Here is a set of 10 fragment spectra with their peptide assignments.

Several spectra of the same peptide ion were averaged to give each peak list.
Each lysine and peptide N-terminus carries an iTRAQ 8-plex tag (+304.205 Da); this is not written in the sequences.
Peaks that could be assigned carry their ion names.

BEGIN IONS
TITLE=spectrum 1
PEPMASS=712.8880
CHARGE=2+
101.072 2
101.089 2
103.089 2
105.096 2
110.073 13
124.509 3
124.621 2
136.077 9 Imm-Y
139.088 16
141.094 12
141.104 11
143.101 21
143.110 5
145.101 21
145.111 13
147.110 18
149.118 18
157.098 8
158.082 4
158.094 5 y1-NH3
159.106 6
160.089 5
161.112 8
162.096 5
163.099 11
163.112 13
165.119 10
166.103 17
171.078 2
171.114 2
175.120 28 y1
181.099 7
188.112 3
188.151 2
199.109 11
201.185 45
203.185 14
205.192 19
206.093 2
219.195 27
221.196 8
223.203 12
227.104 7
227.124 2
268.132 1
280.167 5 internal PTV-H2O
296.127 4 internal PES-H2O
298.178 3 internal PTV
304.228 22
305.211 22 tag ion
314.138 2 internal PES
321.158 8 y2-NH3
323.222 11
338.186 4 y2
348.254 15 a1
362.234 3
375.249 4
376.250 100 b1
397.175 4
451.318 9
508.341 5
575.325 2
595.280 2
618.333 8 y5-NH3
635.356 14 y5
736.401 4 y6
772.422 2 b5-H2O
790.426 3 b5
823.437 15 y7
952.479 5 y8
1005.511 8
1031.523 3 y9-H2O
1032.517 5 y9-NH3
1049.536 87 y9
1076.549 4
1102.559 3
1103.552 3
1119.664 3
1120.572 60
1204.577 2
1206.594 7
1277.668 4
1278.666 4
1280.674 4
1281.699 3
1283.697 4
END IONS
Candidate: APESTPTVYR - confident
Calculated mass: 1423.7614 Da

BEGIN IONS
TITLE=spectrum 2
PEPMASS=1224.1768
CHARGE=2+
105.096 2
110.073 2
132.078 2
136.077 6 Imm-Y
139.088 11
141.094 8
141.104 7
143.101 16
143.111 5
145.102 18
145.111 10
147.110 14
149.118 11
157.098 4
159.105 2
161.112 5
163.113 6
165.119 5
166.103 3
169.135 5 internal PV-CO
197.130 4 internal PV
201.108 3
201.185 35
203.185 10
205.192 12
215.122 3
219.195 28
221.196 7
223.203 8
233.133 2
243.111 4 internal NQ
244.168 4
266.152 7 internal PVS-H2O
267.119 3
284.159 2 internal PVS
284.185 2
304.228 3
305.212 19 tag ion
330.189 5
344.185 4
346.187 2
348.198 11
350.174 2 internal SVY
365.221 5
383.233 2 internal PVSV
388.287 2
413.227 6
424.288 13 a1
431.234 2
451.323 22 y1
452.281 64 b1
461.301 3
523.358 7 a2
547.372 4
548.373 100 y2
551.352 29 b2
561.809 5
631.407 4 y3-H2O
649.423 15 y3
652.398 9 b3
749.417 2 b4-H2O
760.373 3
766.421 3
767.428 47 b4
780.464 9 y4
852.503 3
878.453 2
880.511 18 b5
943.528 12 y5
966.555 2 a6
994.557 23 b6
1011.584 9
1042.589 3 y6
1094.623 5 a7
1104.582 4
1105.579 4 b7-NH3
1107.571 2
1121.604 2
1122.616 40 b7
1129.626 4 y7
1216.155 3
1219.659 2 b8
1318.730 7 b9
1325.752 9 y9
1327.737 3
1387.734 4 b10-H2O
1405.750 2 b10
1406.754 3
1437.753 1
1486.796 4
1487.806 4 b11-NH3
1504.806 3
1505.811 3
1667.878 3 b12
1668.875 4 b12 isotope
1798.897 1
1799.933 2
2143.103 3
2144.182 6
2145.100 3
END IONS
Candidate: FVTDLNQPVSVYMTPK - confident
Calculated mass: 2446.3391 Da

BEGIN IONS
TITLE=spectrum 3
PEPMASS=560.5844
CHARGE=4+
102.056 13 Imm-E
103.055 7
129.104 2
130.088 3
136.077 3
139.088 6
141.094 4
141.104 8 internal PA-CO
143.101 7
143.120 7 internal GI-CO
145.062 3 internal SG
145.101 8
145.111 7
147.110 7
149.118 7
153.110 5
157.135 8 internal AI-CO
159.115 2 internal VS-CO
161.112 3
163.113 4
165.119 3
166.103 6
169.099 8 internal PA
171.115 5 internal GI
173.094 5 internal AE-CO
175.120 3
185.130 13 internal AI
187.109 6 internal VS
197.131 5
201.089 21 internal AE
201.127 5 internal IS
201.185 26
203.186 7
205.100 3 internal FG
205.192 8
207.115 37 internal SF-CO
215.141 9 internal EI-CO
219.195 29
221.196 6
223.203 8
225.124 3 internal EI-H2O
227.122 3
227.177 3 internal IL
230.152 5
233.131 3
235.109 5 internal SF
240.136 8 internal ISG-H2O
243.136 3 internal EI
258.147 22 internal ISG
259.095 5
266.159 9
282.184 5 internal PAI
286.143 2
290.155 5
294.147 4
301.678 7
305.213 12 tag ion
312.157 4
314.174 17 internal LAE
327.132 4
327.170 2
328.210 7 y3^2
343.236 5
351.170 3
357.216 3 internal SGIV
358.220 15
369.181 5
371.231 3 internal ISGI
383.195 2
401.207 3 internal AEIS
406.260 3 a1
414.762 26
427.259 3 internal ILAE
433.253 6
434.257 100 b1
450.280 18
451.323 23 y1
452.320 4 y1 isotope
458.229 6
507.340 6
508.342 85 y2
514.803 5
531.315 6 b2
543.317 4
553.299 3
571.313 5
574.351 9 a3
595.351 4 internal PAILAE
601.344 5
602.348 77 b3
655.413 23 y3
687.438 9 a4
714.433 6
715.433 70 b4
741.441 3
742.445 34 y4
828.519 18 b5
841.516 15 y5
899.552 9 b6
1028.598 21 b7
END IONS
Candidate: EPAILAEISGIVSFGK - confident
Calculated mass: 2238.3085 Da

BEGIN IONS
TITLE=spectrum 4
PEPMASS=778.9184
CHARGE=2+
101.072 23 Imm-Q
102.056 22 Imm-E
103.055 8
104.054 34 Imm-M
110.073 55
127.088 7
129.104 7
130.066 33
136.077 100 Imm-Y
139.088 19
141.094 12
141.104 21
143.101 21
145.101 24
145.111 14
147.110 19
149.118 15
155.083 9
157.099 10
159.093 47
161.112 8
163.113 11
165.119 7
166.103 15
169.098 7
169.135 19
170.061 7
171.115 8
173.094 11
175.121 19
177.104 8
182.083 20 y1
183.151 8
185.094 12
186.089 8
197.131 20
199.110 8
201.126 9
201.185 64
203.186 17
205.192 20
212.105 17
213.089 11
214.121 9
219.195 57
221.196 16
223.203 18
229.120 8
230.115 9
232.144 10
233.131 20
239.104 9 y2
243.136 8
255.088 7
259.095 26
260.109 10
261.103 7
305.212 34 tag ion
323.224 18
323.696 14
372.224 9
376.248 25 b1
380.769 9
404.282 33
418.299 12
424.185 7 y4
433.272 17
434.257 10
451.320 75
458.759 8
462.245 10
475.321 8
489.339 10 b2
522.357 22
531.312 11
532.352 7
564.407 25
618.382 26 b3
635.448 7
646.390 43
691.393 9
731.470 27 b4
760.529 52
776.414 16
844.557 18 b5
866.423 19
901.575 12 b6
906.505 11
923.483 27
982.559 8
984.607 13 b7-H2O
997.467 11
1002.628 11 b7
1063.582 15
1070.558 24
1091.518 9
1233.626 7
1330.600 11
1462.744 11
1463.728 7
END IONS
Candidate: AIELLGTMQGGY - confident
Calculated mass: 1555.8223 Da

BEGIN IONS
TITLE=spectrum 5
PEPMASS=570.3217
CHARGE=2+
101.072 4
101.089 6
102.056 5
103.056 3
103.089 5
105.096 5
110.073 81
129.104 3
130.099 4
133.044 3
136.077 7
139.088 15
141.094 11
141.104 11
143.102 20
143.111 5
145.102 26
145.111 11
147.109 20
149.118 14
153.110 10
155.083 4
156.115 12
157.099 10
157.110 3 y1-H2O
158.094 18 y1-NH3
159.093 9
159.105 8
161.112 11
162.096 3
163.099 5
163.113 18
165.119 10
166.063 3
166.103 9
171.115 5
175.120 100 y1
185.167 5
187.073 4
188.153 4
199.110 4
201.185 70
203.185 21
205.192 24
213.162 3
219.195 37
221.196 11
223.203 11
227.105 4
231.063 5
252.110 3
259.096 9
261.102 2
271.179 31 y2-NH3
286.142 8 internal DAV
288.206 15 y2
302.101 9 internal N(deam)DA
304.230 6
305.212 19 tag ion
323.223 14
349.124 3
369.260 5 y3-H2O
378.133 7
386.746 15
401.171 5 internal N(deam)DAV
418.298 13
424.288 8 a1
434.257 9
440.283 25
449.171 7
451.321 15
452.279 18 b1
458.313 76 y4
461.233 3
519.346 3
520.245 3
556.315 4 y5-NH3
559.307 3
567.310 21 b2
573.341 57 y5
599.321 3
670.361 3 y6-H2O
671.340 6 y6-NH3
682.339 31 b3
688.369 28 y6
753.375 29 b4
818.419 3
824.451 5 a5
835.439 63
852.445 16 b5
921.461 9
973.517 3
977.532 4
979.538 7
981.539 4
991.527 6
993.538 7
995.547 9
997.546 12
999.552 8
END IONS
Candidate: FN(deam)DAVIR - confident
Calculated mass: 1138.6289 Da

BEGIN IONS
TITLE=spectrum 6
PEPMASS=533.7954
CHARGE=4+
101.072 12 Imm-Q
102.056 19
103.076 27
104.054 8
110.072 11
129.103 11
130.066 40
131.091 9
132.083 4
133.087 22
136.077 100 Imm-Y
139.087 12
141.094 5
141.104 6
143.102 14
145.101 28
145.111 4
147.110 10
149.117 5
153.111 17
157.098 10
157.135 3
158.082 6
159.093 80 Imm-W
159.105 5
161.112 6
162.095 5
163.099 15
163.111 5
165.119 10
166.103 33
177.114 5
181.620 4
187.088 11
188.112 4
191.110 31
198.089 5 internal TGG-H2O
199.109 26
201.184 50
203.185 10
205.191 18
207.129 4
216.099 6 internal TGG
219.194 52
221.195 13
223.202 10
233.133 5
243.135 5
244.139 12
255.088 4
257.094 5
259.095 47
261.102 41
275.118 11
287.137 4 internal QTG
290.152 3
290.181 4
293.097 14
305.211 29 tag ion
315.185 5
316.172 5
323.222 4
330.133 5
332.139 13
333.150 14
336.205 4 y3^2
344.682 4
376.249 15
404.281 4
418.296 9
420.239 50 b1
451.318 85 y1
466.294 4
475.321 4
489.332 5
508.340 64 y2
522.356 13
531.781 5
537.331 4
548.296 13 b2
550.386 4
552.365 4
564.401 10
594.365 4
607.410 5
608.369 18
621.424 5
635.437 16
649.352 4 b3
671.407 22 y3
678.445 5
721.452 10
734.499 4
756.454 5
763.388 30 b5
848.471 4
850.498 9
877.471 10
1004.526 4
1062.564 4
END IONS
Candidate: DQTGGLWASGALYGK - confident
Calculated mass: 2131.1523 Da

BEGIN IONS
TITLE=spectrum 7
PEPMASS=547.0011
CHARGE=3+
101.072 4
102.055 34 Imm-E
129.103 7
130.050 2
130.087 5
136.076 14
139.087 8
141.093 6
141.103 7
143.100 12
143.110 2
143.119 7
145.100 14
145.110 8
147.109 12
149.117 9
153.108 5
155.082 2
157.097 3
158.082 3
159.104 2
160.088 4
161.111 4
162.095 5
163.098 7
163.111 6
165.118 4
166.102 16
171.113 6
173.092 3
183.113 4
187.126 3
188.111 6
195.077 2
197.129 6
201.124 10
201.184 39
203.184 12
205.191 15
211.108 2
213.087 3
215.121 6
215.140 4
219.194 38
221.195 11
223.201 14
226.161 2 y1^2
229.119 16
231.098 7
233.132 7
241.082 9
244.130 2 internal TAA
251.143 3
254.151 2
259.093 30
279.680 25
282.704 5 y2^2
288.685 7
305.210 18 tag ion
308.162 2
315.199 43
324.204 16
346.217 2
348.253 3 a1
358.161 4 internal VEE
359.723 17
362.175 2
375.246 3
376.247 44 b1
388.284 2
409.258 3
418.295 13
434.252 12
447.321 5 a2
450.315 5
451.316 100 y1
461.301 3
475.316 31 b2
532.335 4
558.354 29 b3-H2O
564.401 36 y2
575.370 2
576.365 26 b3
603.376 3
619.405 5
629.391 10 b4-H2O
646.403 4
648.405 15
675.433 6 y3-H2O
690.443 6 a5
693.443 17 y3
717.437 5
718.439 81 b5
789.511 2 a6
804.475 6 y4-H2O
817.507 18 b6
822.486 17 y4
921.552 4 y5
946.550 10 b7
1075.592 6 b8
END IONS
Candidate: AVTAAVEELK - confident
Calculated mass: 1637.9813 Da

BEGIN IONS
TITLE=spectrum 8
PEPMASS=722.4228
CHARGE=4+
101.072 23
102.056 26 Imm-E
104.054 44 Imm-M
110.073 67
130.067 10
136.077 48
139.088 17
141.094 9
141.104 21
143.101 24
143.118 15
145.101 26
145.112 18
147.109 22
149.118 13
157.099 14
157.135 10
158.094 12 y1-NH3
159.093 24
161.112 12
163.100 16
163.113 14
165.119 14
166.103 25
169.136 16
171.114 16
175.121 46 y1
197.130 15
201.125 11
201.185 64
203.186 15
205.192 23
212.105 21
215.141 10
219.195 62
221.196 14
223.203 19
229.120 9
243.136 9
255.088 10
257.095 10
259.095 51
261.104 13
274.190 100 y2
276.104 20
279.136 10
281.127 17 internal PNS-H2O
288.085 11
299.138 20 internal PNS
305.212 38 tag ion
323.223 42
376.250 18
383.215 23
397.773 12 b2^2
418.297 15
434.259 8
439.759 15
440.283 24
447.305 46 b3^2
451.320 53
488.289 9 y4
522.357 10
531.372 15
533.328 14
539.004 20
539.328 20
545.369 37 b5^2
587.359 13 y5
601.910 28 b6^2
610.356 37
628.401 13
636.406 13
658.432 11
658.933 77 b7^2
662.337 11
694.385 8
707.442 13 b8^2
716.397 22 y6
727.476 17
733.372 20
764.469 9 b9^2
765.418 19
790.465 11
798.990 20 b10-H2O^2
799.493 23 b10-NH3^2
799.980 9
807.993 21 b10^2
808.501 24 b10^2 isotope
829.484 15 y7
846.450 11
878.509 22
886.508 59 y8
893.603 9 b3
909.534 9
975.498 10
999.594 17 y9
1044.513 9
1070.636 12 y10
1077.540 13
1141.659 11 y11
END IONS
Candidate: GKVPVINPNSMAALGIEVVDVR - confident
Calculated mass: 2885.6622 Da

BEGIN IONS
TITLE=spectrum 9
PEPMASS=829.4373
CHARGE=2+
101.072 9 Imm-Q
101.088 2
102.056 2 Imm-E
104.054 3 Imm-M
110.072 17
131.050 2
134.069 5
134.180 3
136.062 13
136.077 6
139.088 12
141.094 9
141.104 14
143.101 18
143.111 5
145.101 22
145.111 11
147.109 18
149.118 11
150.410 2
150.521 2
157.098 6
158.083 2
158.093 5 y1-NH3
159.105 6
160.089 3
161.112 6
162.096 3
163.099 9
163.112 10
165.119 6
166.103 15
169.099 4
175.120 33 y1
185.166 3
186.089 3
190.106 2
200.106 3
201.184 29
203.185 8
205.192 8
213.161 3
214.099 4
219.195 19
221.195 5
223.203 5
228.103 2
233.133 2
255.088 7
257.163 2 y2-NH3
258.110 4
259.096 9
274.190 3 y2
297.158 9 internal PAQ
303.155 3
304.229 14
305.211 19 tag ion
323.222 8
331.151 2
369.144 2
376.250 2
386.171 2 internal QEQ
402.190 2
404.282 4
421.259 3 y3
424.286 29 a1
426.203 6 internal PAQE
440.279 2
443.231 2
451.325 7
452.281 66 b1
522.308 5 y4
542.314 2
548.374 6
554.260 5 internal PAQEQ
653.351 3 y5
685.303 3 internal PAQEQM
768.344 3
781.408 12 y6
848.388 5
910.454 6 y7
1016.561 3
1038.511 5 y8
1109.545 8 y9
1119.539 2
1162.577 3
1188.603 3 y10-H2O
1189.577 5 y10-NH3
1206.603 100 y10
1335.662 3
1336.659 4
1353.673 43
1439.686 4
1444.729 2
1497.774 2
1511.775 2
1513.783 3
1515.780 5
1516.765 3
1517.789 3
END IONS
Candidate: FPAQEQMTFVR - confident
Calculated mass: 1656.8601 Da

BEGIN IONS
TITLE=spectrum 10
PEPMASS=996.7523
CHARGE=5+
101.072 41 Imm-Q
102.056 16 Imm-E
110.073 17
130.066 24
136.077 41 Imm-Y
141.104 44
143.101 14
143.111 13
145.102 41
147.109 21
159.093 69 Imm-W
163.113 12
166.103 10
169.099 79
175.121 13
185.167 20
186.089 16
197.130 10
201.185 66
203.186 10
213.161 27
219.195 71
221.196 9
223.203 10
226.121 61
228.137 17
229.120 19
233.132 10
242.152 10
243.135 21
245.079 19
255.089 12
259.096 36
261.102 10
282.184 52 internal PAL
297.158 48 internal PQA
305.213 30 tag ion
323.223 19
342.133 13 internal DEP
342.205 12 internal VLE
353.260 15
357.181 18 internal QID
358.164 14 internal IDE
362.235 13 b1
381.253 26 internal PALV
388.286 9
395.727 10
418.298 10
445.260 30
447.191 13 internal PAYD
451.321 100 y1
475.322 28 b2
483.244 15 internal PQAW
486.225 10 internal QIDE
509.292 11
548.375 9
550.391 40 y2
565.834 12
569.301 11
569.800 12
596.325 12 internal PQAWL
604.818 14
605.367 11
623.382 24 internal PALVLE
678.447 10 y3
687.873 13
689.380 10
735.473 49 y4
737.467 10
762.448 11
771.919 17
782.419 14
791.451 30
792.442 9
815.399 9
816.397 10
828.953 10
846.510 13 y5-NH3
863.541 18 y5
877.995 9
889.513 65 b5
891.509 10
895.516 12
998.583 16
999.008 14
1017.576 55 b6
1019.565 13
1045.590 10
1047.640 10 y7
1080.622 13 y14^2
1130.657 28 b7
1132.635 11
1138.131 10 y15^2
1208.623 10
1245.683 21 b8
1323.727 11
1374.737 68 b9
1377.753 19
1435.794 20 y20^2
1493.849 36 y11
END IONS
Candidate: GIEWVQIDEPALVLELPQAWLDAYKPAYDALQGQVK - fairly confident
Calculated mass: 4978.7252 Da

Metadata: The biological material was derived from Escherichia coli. Fragmented using HCD.